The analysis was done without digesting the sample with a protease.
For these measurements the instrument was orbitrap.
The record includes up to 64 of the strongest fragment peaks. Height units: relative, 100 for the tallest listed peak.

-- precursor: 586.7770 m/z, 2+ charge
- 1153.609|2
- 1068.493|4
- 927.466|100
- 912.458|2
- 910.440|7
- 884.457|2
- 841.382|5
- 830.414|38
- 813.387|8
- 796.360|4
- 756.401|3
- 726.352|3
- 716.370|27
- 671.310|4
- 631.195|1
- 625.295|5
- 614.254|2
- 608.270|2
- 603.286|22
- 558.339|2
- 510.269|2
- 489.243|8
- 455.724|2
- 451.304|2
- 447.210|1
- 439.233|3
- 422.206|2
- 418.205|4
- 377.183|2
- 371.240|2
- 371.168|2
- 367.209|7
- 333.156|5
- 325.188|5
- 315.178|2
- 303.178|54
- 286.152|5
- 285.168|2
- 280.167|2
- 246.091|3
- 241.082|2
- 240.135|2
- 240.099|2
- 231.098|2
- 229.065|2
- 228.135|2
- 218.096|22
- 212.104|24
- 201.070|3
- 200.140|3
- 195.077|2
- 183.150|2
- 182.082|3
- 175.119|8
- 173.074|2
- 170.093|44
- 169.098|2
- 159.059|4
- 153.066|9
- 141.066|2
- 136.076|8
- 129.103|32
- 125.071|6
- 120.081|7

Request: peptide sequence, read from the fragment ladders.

Taking the precursor at m/z 586.7770 with its charge of 2+, we get a neutral mass of 1171.539 Da.

y-ion series, C-terminus onward, starting at 19.018 (water plus a proton):
y1 175.119: +156.101 = R
y2 303.178: +128.059 = Q
y3 418.205: +115.027 = D
y4 489.243: +71.038 = A
y5 603.286: +114.043 = N
y6 716.370: +113.084 = L/I
y7 830.414: +114.044 = N
y8 927.466: +97.052 = P
The whole peptide (MH+) lies 245.08 above the last y ion, matching a gap that could be M + N

Partial sequence: <245.08>PNLNADQR. Each L may be isoleucine.

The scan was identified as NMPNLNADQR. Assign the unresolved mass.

The gap of 245.08 is NM, calculated 245.083.
The whole peptide comes to 1171.540 Da, against 1171.539 measured.

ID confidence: 99%
Interpreted peaks:
175.119 y1
200.140 int NL-CO
212.104 int PN
218.096 a2
228.135 int NL
229.065 b2-NH3
246.091 b2
285.168 y2-H2O
286.152 y2-NH3
303.178 y2
325.188 int PNL
418.205 y3
439.233 int PNLN
455.724 y8-NH3++
489.243 y4
510.269 int PNLNA
603.286 y5
625.295 int PNLNAD
716.370 y6
813.387 y7-NH3
830.414 y7
910.440 y8-NH3
927.466 y8